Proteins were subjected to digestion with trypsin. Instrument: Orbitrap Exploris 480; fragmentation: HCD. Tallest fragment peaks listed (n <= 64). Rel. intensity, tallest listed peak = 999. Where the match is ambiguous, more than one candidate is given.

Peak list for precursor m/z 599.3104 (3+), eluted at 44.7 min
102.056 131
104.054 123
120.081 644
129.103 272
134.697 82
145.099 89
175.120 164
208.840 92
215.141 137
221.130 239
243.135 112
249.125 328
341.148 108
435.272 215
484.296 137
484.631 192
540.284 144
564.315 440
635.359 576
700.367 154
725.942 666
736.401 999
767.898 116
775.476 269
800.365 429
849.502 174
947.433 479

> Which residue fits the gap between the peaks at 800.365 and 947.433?
A difference of 147.068 is observed; it matches phenylalanine (F), residue mass 147.068.

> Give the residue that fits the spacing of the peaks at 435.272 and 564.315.
Difference 129.043, in line with glutamate (E) (residue mass 129.043).

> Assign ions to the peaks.
175.120 is y1, 435.272 is y3, 564.315 is y4, 635.359 is y5, 736.401 is y6, 540.284 is b5, 800.365 is b7, 947.433 is b8, 215.141 is int LT, 243.135 is int EL, 341.148 is int PDQ, 102.056 is imm E, 104.054 is imm M, 120.081 is imm F

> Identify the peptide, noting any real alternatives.
1) KPDQAMEFLTAELFR (confident)

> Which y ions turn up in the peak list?
y1, y3, y4, y5 and y6.

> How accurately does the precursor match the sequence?
m/z calculated: 599.3064. Resulting error: +6.6 ppm.